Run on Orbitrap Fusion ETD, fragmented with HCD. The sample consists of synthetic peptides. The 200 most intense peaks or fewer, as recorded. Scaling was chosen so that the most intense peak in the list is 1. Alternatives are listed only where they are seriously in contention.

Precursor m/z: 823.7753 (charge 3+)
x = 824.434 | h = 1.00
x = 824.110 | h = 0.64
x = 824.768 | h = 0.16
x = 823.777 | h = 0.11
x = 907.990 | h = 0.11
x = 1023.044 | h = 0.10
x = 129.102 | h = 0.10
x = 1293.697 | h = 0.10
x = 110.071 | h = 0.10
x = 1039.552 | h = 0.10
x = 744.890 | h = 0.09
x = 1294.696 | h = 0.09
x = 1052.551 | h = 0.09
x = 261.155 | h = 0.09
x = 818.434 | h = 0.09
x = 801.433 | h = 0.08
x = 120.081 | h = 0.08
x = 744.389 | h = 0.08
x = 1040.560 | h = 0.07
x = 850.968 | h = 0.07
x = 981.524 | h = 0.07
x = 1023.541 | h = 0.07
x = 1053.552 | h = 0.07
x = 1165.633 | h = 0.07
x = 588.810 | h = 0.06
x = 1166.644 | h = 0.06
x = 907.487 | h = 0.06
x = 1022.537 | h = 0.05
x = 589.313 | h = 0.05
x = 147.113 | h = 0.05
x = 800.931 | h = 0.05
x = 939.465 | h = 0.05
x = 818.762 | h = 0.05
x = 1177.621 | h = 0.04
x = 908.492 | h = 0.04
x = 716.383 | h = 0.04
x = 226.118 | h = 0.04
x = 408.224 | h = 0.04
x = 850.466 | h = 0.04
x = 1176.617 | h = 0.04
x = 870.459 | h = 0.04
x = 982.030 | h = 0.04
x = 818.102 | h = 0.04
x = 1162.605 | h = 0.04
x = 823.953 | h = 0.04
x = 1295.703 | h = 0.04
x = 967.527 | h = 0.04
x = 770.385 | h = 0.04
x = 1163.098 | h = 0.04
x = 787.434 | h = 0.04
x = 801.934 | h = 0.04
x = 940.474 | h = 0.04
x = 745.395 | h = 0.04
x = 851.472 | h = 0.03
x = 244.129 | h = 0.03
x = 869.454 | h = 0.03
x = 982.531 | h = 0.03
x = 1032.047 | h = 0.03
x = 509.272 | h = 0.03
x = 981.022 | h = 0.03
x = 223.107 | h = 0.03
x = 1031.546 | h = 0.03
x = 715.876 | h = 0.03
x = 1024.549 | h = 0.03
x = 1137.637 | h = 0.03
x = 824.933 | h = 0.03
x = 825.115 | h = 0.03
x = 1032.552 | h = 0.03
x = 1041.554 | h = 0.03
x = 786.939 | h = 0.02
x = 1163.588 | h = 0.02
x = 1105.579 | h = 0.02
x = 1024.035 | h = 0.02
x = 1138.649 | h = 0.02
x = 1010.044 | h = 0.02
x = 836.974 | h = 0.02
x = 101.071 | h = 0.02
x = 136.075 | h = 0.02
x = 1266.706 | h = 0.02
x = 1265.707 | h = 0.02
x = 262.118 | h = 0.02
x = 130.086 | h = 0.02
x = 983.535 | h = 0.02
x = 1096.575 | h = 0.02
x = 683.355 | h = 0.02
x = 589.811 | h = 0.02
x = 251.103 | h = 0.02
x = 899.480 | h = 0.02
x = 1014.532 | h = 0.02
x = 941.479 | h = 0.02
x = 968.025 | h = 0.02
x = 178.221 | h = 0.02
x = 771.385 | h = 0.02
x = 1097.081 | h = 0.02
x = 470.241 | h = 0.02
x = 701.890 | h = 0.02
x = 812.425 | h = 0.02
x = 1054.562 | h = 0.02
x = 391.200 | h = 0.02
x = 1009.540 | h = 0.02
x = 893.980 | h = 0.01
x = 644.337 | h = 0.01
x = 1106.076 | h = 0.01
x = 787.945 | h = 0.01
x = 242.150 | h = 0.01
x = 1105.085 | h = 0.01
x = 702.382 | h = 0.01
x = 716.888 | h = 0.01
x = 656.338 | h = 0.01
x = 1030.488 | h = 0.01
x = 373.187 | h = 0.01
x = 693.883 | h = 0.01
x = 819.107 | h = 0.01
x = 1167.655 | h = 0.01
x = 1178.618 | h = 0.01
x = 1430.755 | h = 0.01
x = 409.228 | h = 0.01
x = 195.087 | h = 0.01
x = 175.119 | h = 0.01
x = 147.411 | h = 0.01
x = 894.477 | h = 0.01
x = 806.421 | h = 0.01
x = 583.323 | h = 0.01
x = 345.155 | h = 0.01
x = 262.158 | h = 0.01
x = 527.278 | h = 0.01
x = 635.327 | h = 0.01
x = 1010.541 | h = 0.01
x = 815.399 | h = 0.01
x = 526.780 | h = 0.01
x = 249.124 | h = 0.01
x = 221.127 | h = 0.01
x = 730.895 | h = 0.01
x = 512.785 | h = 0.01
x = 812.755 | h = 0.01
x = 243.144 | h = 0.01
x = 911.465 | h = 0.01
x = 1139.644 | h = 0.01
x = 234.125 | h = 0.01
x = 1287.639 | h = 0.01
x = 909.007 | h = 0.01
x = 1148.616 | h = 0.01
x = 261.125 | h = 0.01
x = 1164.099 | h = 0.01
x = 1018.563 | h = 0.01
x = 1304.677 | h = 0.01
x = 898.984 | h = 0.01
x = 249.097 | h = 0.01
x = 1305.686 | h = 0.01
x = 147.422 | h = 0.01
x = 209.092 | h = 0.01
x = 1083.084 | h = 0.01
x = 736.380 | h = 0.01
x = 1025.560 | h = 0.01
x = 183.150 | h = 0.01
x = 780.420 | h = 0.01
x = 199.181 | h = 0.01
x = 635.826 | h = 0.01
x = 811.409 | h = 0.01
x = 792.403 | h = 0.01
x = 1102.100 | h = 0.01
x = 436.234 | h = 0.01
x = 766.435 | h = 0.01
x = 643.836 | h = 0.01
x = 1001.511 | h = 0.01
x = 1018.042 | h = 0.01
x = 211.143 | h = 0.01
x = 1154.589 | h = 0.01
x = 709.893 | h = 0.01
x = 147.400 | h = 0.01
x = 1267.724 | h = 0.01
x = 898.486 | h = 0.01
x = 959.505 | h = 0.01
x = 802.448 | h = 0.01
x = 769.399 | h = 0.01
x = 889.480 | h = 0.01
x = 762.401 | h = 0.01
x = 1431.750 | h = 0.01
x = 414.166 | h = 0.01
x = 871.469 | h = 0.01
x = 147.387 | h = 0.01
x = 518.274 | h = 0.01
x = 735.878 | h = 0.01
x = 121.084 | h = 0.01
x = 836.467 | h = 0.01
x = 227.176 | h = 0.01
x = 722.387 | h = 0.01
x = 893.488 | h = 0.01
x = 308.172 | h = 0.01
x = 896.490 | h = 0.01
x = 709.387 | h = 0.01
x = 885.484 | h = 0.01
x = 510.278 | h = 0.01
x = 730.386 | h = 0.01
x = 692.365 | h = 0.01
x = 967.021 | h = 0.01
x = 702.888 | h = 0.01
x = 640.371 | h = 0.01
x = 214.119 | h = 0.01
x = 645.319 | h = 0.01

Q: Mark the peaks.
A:
m/z 147.11: y1 +K
m/z 261.16: y2 +N
m/z 408.22: y3 +F
m/z 509.27: y4 +T
m/z 656.34: y5 +F
m/z 770.39: y6 +N
m/z 869.45: y7 +V
m/z 1039.55: y9 +GL
m/z 1176.62: y10 +H
m/z 588.81: y10 2+
m/z 1304.68: y11 +Q
m/z 709.39: y12 2+ +L
m/z 801.43: y14 2+ +AL
m/z 893.98: y17 2+ +GAG
m/z 251.10: b2 +SY
m/z 414.17: b3 +Y
m/z 683.36: b5 +LR
m/z 811.41: b7 +GA
m/z 939.47: b9 +GA
m/z 470.24: b9 2+
m/z 1052.55: b10 +L
m/z 526.78: b10 2+
m/z 1165.63: b11 +L
m/z 583.32: b11 2+
m/z 1293.70: b12 +Q
m/z 1430.76: b13 +H
m/z 715.88: b13 2+
m/z 744.39: b14 2+ +G
m/z 800.93: b15 2+ +L
m/z 850.47: b16 2+ +V
m/z 907.49: b17 2+ +N
m/z 981.02: b18 2+ +F
m/z 1031.55: b19 2+ +T
m/z 1105.09: b20 2+ +F
m/z 129.10: y1-H2O
m/z 130.09: y1-NH3
m/z 243.14: y2-H2O
m/z 244.13: y2-NH3
m/z 391.20: y3-NH3
m/z 1022.54: y9-NH3
m/z 1287.64: y11-NH3
m/z 643.84: y11-H2O 2+
m/z 1148.62: b11-NH3
m/z 735.88: b14-NH3 2+
m/z 898.49: b17-H2O 2+
m/z 1023.04: b19-NH3 2+
m/z 1096.58: b20-NH3 2+
m/z 223.11: a2
m/z 911.47: a9
m/z 1024.55: a10
m/z 1137.64: a11
m/z 1265.71: a12
m/z 818.10: prec-NH3 3+
m/z 823.78: prec 3+
m/z 195.09: int(HG)
m/z 199.18: int(LL-CO)
m/z 214.12: int(VN)
m/z 221.13: int(FT-CO)
m/z 227.18: int(LL)
m/z 234.13: int(NF-CO)
m/z 242.15: int(LQ)
m/z 249.12: int(FT)
m/z 262.12: int(NF)
m/z 308.17: int(HGL)
m/z 436.23: int(LQHG)
m/z 101.07: imm. Q
m/z 110.07: imm. H
m/z 120.08: imm. F
m/z 136.08: imm. Y
m/z 121.08: imm. F isotope
m/z 262.16: y2 isotope
m/z 409.23: y3 isotope
m/z 510.28: y4 isotope
m/z 527.28: b10 2+ isotope
m/z 589.31: y10 2+ isotope
m/z 589.81: y10 2+ 2nd isotope
m/z 709.89: y12 2+ isotope
m/z 716.38: b13 2+ isotope
m/z 716.89: b13 2+ 2nd isotope
m/z 736.38: b14-NH3 2+ isotope
m/z 744.89: b14 2+ isotope
m/z 745.40: b14 2+ 2nd isotope
m/z 771.39: y6 isotope
m/z 801.93: y14 2+ isotope
m/z 802.45: y14 2+ 2nd isotope
m/z 818.43: prec-NH3 3+ isotope
m/z 818.76: prec-NH3 3+ 2nd isotope
m/z 819.11: prec-NH3 3+ 3rd isotope
m/z 850.97: b16 2+ isotope
m/z 851.47: b16 2+ 2nd isotope
m/z 894.48: y17 2+ isotope
m/z 898.98: b17-H2O 2+ isotope
m/z 907.99: b17 2+ isotope
m/z 908.49: b17 2+ 2nd isotope
m/z 909.01: b17 2+ 3rd isotope
m/z 940.47: b9 isotope
m/z 941.48: b9 2nd isotope
m/z 981.52: b18 2+ isotope
m/z 982.03: b18 2+ 2nd isotope
m/z 982.53: b18 2+ 3rd isotope
m/z 1023.54: b19-NH3 2+ isotope
m/z 1024.04: b19-NH3 2+ 2nd isotope
m/z 1025.56: a10 isotope
m/z 1032.05: b19 2+ isotope
m/z 1032.55: b19 2+ 2nd isotope
m/z 1040.56: y9 isotope
m/z 1041.55: y9 2nd isotope
m/z 1053.55: b10 isotope
m/z 1054.56: b10 2nd isotope
m/z 1097.08: b20-NH3 2+ isotope
m/z 1105.58: b20 2+ isotope
m/z 1106.08: b20 2+ 2nd isotope
m/z 1138.65: a11 isotope
m/z 1139.64: a11 2nd isotope
m/z 1166.64: b11 isotope
m/z 1167.66: b11 2nd isotope
m/z 1177.62: y10 isotope
m/z 1178.62: y10 2nd isotope
m/z 1266.71: a12 isotope
m/z 1267.72: a12 2nd isotope
m/z 1294.70: b12 isotope
m/z 1295.70: b12 2nd isotope
m/z 1305.69: y11 isotope
m/z 1431.75: b13 isotope

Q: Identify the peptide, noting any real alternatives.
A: SYYLRGAGALLQHGLVNFTFNK
Probability correct: 99%